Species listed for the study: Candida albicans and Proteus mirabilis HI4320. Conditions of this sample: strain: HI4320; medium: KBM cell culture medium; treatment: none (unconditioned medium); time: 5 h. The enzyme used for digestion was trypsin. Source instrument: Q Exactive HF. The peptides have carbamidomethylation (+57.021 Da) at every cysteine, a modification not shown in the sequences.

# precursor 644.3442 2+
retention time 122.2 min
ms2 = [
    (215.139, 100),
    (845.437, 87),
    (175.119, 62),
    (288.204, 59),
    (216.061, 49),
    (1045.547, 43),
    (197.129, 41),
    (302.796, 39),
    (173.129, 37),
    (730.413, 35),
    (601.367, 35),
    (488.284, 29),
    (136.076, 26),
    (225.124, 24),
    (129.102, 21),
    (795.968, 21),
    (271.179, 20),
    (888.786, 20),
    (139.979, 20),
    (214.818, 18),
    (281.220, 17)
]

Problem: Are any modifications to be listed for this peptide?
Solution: None.

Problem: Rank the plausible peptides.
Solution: ELSIDEIAEIR
Probability: 0.99

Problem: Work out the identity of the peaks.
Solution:
- y1, 175.119
- a2, 215.139
- b2-H2O, 225.124
- y2-NH3, 271.179
- y2, 288.204
- y4, 488.284
- y5, 601.367
- y6, 730.413
- y7, 845.437
- y9, 1045.547

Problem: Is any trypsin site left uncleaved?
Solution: Zero missed sites.